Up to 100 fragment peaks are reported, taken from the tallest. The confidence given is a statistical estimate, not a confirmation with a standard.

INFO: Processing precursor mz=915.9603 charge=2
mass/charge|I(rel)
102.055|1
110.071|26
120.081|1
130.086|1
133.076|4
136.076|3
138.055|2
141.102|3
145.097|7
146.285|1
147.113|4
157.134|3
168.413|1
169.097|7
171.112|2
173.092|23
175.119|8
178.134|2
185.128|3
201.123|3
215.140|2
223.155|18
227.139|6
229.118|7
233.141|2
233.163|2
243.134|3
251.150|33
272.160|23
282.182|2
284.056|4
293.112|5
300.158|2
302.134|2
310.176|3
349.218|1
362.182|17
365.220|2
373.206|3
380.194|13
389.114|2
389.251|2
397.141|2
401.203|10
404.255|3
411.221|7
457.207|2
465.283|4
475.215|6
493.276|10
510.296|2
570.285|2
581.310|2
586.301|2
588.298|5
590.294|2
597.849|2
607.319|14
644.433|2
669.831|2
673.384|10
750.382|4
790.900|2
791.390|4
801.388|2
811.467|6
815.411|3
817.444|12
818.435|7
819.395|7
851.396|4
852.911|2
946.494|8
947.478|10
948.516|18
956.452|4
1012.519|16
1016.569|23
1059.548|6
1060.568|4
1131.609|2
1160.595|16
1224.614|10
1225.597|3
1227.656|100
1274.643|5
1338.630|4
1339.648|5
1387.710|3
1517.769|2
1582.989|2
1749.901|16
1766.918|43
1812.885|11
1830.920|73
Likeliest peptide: HLEINPDHPIM(+15.99)ETLR
ID confidence: 99%
Alternatives: nothing close
PTMs: oxidation on M11; Chemical formula: C79H127N23O25S; Precursor mass error: -1.8 ppm; Matched intensity: 37%; Bond coverage: 8 of 14; From protein: Heat shock protein HSP 90-beta (hsp90ab1, O57521); Position in protein: 624-638; Precursor neutral mass: 1829.906 Da; Stretches of unproven order: H1-L2, P6-D7, P9-E12, T13-L14
Fragment assignments: 102.055 (imm. E), 110.071 (imm. H), 175.119 (y1), 223.155 (a2), 233.141 (b2-H2O), 251.150 (b2), 362.182 (b3-H2O), 380.194 (b3), 389.251 (y3), 401.203 (b7-H2O²⁺), 465.283 (a4), 493.276 (b4), 590.294 (b5-NH3), 607.319 (b5), 669.831 (y11²⁺), 790.900 (y13²⁺), 801.388 (b7-H2O), 811.467 (y7-CH4SO), 819.395 (b7), 956.452 (b8), 1012.519 (y8), 1224.614 (y10), 1274.643 (y11-CH4SO), 1338.630 (y11), 1830.920 (p)

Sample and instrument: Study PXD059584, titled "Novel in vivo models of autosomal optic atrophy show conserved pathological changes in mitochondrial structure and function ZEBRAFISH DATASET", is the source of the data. Sample from Danio rerio. 25 larval heads lysed in LYSE buffer with beads and sonication; iST kit (PreOmics) digestion; C18 nano-LC (Ultimate 3000 RSLCnano) on Q Exactive, HCD; MaxQuant label-free quantification. Sample conditions: material: larval heads. The enzyme used for digestion was trypsin. These spectra were measured on Q Exactive. Fragment m/z values are singly charged equivalents where a charge could be assigned, and as recorded otherwise.